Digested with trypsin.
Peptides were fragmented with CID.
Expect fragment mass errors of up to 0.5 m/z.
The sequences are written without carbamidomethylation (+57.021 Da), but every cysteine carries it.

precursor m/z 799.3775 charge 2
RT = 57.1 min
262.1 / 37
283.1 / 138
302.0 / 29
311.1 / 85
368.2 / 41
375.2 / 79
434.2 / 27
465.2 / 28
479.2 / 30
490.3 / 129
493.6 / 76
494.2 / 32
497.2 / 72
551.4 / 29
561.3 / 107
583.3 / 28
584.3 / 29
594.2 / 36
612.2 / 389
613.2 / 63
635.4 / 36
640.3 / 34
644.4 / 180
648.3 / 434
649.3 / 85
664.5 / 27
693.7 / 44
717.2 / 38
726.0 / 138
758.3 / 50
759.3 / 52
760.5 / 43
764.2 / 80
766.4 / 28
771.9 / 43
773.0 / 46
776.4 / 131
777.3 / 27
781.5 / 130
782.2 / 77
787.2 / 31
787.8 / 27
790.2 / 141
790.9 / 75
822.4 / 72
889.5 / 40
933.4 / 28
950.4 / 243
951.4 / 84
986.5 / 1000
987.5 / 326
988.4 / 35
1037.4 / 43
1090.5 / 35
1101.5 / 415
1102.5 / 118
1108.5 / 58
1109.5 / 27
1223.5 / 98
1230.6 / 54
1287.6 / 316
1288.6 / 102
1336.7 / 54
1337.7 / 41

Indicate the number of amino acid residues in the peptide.
14 residues.

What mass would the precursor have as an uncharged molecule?
That works out to 1596.740 Da: (m/z − 1.00728) × 2.

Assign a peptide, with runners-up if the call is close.
FYGEDPLQSADLSR [confident]

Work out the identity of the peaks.
y2+ = 262.1; a2+ = 283.1; b2+ = 311.1; b3+ = 368.2; y3+ = 375.2; b4-H2O+ = 479.2; y4+ = 490.3; b4+ = 497.2; y10++ = 551.4; y5+ = 561.3; a5+ = 584.3; b5-H2O+ = 594.2; b5+ = 612.2; b5+ isotope = 613.2; y12++ = 644.4; y6+ = 648.3; y6+ isotope = 649.3; y13++ = 726.0; y7-H2O+ = 758.3; y7-NH3+ = 759.3; y7+ = 776.4; y7+ isotope = 777.3; precursor-H2O++ = 790.2; b7+ = 822.4; y8+ = 889.5; b8-NH3+ = 933.4; b8+ = 950.4; b8+ isotope = 951.4; y9+ = 986.5; y9+ isotope = 987.5; b9+ = 1037.4; b10-H2O+ = 1090.5; y10+ = 1101.5; y10+ isotope = 1102.5; b10+ = 1108.5; b10+ isotope = 1109.5; b11+ = 1223.5; y11+ = 1230.6; y12+ = 1287.6; y12+ isotope = 1288.6; b12+ = 1336.7; b12+ isotope = 1337.7

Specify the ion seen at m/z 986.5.
It is y9+ at m/z 986.5: the last 9 residues (PLQSADLSR), charge 1+.

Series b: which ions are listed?
b2, b3, b4, b5, b7, b8, b9, b10, b11 and b12.

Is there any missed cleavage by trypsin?
Zero missed sites.

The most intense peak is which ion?
Peak at m/z 986.5, assigned y9+: the last 9 residues (PLQSADLSR), charge 1+.